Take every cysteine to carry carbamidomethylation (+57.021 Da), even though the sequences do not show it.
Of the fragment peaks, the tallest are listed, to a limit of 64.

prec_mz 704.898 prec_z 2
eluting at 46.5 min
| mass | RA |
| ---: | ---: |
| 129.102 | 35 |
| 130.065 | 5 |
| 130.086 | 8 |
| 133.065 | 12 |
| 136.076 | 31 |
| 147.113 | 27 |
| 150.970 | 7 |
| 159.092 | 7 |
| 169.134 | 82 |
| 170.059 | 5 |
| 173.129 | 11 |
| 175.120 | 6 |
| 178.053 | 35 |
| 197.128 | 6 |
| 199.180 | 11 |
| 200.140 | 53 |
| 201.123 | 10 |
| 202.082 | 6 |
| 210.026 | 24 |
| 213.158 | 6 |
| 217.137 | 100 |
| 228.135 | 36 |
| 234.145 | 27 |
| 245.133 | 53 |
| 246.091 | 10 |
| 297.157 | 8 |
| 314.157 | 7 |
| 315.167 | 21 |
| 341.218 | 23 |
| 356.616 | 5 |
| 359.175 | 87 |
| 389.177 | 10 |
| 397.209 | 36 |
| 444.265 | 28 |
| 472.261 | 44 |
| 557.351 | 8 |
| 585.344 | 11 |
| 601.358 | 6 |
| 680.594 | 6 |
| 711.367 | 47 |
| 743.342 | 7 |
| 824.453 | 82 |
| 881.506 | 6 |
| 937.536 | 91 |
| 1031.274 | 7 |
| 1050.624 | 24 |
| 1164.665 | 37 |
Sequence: LMNIIINSLYSK, probability 99%
Mods: none | Cleavages seen: 8 of 11 | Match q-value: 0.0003 | Organism: Dictyostelium discoideum | Precursor neutral mass: 1407.781 Da | Order not fixed by the main ion series: L1-M2, N7-L9
Fragment annotation: 217.137 (a2), 937.536 (y8), 359.175 (b3), 824.453 (y7), 200.140 (internal-NI-CO), 245.133 (b2), 711.367 (y6), 472.261 (b4), 1164.665 (y10), 397.209 (y3), 228.135 (internal-NI), 129.102 (y1-H2O), 136.076 (immonium Y), 444.265 (a4), 147.113 (y1), 234.145 (y2), 1050.624 (y9), 341.218 (internal-NII), 315.167 (internal-INS), 173.129 (internal-SL-CO), 585.344 (b5), 201.123 (internal-SL), 246.091 (internal-MN), 557.351 (a5), 130.086 (y1-NH3), 297.157 (internal-INS-H2O), 202.082 (internal-NS)

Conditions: Sample species: Dictyostelium discoideum. Conditions of this sample: strain: AX3; genotype: wild type; treatment: immunoprecipitation with anti-O-Ser-fucose antibody; extract: anti-FOS immunoprecipitate. For digestion, trypsin was used. Fragmentation was carried out by HCD, with Q Exactive Plus as the instrument.